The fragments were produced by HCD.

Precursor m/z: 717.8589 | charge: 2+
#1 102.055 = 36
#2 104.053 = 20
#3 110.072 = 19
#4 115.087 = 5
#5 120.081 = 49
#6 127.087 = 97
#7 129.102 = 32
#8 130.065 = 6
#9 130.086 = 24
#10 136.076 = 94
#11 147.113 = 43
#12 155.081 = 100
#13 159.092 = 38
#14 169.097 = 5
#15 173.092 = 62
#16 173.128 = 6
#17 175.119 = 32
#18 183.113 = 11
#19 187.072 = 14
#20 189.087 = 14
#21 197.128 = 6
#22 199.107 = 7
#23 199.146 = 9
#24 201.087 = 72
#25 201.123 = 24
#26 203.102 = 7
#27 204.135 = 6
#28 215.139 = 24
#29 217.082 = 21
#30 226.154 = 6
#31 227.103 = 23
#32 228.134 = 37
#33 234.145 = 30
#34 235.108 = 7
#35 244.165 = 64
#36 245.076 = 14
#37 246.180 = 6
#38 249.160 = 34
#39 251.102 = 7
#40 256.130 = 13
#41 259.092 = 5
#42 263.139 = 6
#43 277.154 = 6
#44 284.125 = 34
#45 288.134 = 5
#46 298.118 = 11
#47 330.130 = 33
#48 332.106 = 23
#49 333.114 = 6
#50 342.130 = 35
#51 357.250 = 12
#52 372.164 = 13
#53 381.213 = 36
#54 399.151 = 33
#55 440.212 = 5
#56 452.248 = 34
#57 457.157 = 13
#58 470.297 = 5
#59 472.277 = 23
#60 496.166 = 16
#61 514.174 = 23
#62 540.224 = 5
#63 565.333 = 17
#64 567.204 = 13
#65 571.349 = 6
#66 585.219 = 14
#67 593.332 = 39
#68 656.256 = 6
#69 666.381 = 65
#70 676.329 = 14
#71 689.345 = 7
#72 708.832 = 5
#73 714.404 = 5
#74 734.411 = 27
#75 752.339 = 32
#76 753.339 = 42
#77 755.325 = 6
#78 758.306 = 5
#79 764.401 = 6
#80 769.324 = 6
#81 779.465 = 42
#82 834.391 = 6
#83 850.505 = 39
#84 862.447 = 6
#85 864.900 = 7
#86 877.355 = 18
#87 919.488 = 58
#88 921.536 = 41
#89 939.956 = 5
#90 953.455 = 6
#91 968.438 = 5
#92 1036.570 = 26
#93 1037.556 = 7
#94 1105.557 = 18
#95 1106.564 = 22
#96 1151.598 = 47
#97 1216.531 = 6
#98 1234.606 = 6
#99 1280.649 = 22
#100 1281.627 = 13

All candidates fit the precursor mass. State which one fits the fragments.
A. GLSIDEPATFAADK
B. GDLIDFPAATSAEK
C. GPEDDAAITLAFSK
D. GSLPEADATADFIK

Chosen: C (GPEDDAAITLAFSK).

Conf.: 99%
Fragment matches:
102.055,E immonium
120.081,F immonium
127.087,a2
129.102,y1-H2O
130.086,y1-NH3
147.113,y1
155.081,b2
234.145,y2
256.130,a3
284.125,b3
342.130,int. PED
381.213,y3
399.151,b4
452.248,y4
457.157,int. PEDD
496.166,b5-H2O
514.174,b5
565.333,y5
567.204,b6-H2O
585.219,b6
656.256,b7
666.381,y6
689.345,y13 2+
769.324,b8
779.465,y7
850.505,y8
921.536,y9
1036.570,y10
1151.598,y11
1280.649,y12